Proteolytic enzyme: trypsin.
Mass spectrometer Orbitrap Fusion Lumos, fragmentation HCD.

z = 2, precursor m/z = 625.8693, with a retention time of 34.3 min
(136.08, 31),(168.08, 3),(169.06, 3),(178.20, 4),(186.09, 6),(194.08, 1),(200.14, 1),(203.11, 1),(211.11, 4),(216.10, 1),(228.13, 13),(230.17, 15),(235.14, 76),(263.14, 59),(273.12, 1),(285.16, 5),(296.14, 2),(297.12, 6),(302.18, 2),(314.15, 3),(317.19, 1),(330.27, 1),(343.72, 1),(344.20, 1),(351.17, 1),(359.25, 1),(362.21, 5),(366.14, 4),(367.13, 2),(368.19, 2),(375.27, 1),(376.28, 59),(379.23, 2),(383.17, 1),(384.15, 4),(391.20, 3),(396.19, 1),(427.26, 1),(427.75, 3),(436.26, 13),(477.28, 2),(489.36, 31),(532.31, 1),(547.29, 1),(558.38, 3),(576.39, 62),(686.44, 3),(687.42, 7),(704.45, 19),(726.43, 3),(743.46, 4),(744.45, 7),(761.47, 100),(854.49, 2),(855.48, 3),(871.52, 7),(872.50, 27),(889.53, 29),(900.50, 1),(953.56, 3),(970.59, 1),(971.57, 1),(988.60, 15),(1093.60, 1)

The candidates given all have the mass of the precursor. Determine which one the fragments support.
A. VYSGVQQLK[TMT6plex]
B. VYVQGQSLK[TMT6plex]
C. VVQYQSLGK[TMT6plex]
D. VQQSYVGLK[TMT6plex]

VYVQGQSLK[TMT6plex], option B.

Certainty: 99%
Ion assignments: immonium Y (136.08), internal-QG (186.09), internal-VQ-CO (200.14), internal-QS (216.10), internal-VQ (228.13), intact tag (230.17), a2 (235.14), b2 (263.14), internal-GQS (273.12), internal-VQG (285.16), internal-QGQ (314.15), y4-H2O++ (343.72), b3-H2O (344.20), y1-NH3 (359.25), b3 (362.21), y1 (376.28), internal-YVQ (391.20), y6-H2O++ (436.26), y2 (489.36), b5 (547.29), y3-H2O (558.38), y3 (576.39), y4-H2O (686.44), y4-NH3 (687.42), y4 (704.45), y5-H2O (743.46), y5-NH3 (744.45), y5 (761.47), y6-H2O (871.52), y6-NH3 (872.50), y6 (889.53), y7-H2O (970.59), y7-NH3 (971.57), y7 (988.60)